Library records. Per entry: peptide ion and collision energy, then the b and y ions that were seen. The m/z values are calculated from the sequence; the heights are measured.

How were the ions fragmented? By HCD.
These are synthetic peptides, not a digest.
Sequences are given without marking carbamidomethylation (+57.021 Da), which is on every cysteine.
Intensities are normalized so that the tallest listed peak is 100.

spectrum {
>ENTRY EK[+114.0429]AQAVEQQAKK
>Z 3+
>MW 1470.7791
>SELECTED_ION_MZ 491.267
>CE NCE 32
147.113 15.0 y1
346.245 17.0 y3
366.206 12.0 y6++
372.188 10.0 b2
415.740 12.0 y7++
474.303 15.0 y4
550.807 25.0 y10++
571.283 9.0 b4
602.362 28.0 y5
642.321 25.0 b5
731.405 100.0 y6
830.473 28.0 y7
901.510 19.0 y8
}

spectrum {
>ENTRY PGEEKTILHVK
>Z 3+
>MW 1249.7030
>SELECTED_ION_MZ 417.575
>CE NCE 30
147.113 88.0 y1
155.081 38.0 b2
192.124 3.0 y3++
246.181 44.0 y2
284.124 41.0 b3
321.658 24.0 b6++
355.732 12.0 y6++
378.200 4.0 b7++
383.240 52.0 y3
413.167 50.0 b4
419.779 15.0 y7++
484.300 11.0 y8++
496.324 100.0 y4
503.272 53.0 b9++
541.262 42.0 b5
552.806 11.0 b10++
577.332 83.0 y10++
609.408 61.0 y5
642.309 10.0 b6
710.456 61.0 y6
838.551 8.0 y7
868.477 8.0 b8
}

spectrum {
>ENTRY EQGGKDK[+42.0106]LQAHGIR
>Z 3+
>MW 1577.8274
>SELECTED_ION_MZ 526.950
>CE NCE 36
175.119 29.0 y1
241.645 36.0 y4++
258.108 8.0 b2
277.164 12.0 y5++
288.203 7.0 y2
341.193 2.0 y6++
345.224 67.0 y3
397.735 6.0 y7++
482.283 96.0 y4
482.788 13.0 y8++
540.301 22.0 y9++
553.320 100.0 y5
604.349 18.0 y10++
632.860 14.0 y11++
661.370 87.0 y12++
681.379 85.0 y6
785.379 2.0 b7
794.463 41.0 y7
898.463 1.0 b8
964.569 20.0 y8
1079.596 27.0 y9
}

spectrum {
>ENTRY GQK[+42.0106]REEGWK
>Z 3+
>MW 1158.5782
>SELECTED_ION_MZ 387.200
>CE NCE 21
147.113 4.0 y1
186.087 12.0 b2
256.651 2.0 b4++
321.172 1.0 b5++
356.193 2.0 b3
385.693 2.0 b6++
390.214 6.0 y3
402.704 12.0 y6++
487.756 100.0 y7++
507.244 1.0 b8++
519.256 3.0 y4
551.786 3.0 y8++
648.299 2.0 y5
827.401 1.0 b7
}

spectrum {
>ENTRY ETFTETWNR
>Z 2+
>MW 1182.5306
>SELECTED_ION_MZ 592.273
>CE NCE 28
175.119 13.0 y1
231.098 21.0 b2
289.162 16.0 y2
378.166 6.0 b3
403.693 4.0 y6++
475.241 36.0 y3
477.227 9.0 y7++
479.214 4.0 b4
527.751 3.0 y8++
576.289 91.0 y4
705.331 78.0 y5
806.379 100.0 y6
953.448 62.0 y7
1054.495 4.0 y8
}

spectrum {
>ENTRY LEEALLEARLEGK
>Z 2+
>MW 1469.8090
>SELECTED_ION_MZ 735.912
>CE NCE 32
147.113 7.0 y1
204.134 26.0 y2
243.134 77.0 b2
333.177 3.0 y3
372.177 37.0 b3
443.214 42.0 b4
446.261 5.0 y4
458.267 4.0 y8++
514.809 7.0 y9++
550.327 11.0 y10++
556.298 15.0 b5
602.362 9.0 y5
614.848 25.0 y11++
669.382 2.0 b6
673.399 44.0 y6
679.370 18.0 y12++
802.442 68.0 y7
915.526 100.0 y8
1025.563 12.0 b9
1028.610 54.0 y9
1099.647 38.0 y10
1138.647 3.0 b10
1228.690 40.0 y11
1267.689 18.0 b11
1324.711 4.0 b12
1357.732 4.0 y12
}

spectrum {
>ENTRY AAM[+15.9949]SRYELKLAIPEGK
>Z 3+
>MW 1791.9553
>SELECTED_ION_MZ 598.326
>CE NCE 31
143.081 7.0 b2
147.113 11.0 y1
204.134 59.0 y2
290.117 3.0 b3
333.177 5.0 y3
364.221 3.0 y7++
413.182 6.0 b7++
428.269 15.0 y8++
430.230 100.0 y4
469.724 3.0 b8++
484.811 18.0 y9++
533.250 3.0 b5
533.771 10.0 b9++
543.314 21.0 y5
590.313 32.0 b10++
614.351 46.0 y6
625.832 18.0 b11++
682.374 10.0 b12++
727.435 49.0 y7
730.900 1.0 b13++
752.430 5.0 y13++
795.421 12.0 b14++
823.932 2.0 b15++
825.356 31.0 b7
825.948 7.0 y14++
855.530 6.0 y8
861.466 2.0 y15++
938.440 38.0 b8
1066.535 6.0 b9
1363.740 2.0 b12
}

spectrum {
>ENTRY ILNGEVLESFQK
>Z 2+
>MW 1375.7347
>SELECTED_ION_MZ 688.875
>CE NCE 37
147.113 20.0 y1
227.175 62.0 b2
275.171 37.0 y2
341.218 7.0 b3
398.240 4.0 b4
422.240 43.0 y3
509.272 100.0 y4
527.282 4.0 b5
638.314 57.0 y5
751.398 70.0 y6
850.467 42.0 y7
979.509 9.0 y8
1036.531 26.0 y9
1150.574 36.0 y10
1263.658 7.0 y11
}

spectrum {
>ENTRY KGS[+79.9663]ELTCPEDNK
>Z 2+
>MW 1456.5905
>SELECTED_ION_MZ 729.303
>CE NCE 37
147.113 26.4 y1
186.124 42.5 b2
261.156 73.6 y2
353.122 2.3 b3
376.183 33.3 y3
482.165 3.4 b4
505.225 8.0 y4
595.249 6.9 b5
602.278 100.0 y5
696.296 5.7 b6
762.309 26.4 y6
856.327 12.6 b7
863.356 26.4 y7
976.440 12.6 y8
1082.422 4.6 b9
1105.483 6.9 y9
1197.449 5.7 b10
}

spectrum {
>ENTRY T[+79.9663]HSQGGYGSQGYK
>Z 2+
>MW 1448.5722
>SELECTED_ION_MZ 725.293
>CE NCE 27
147.113 25.0 y1
310.176 16.0 y2
319.080 39.0 b2
367.198 27.0 y3
406.112 7.0 b3
495.256 11.0 y4
534.171 7.0 b4
566.257 3.0 y11++
582.288 13.0 y5
634.786 60.0 y12++
639.310 30.0 y6
802.373 14.0 y7
811.277 3.0 b7
859.394 20.0 y8
916.416 58.0 y9
1044.474 61.0 y10
1083.389 4.0 b10
1131.506 100.0 y11
1140.411 3.0 b11
1303.474 2.0 b12
}

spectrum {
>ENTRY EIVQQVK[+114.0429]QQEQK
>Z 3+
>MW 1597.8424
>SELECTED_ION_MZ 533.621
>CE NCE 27
147.113 17.0 y1
243.134 23.0 b2
275.171 19.0 y2
342.202 4.0 b3
404.214 16.0 y3
451.738 77.0 y6++
470.261 10.0 b4
501.272 34.0 y7++
532.273 30.0 y4
565.302 27.0 y8++
598.320 13.0 b5
629.331 70.0 y9++
660.331 68.0 y5
678.865 100.0 y10++
697.388 8.0 b6
902.469 30.0 y6
1001.537 17.0 y7
1129.596 14.0 y8
}

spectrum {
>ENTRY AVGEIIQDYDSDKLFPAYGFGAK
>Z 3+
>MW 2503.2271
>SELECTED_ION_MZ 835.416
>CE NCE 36
147.113 12.0 y1
171.113 39.0 b2
218.150 8.0 y2
228.134 25.0 b3
240.134 1.0 y5++
275.171 24.0 y3
357.177 37.0 b4
405.711 3.0 y8++
422.240 16.0 y4
470.261 10.0 b5
479.261 36.0 y5
599.835 1.0 y11++
642.325 26.0 y6
700.864 2.0 y13++
713.362 10.0 y7
810.414 100.0 y8
839.909 5.0 y15++
897.423 3.0 y16++
957.483 37.0 y9
961.452 4.0 y17++
1017.994 5.0 y18++
1070.567 14.0 y10
1074.536 2.0 y19++
1167.568 1.0 y21++
1198.662 8.0 y11
1313.689 4.0 y12
1400.721 7.0 y13
1515.748 5.0 y14
1678.811 2.0 y15
1793.838 2.0 y16
}

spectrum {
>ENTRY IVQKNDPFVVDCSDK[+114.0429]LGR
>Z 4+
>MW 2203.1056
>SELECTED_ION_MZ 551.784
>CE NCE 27
175.119 8.0 y1
213.160 53.0 b2
232.140 33.0 y2
294.185 6.0 y4++
341.218 6.0 b3
345.224 32.0 y3
349.695 17.0 b6++
395.214 7.0 y6++
398.222 17.0 b7++
471.756 14.0 b8++
475.230 45.0 y7++
502.917 22.0 y12+++
521.290 9.0 b9++
532.743 60.0 y8++
582.277 100.0 y9++
587.362 17.0 y4
621.972 14.0 y15+++
631.812 65.0 y10++
664.658 16.0 y16+++
697.681 36.0 y17+++
698.383 68.0 b6
702.389 36.0 y5
705.346 22.0 y11++
753.872 49.0 y12++
789.421 53.0 y6
795.436 23.0 b7
811.386 10.0 y13++
932.455 12.0 y15++
942.504 32.0 b8
949.452 37.0 y7
1064.479 76.0 y8
1163.547 26.0 y9
1262.616 6.0 y10
}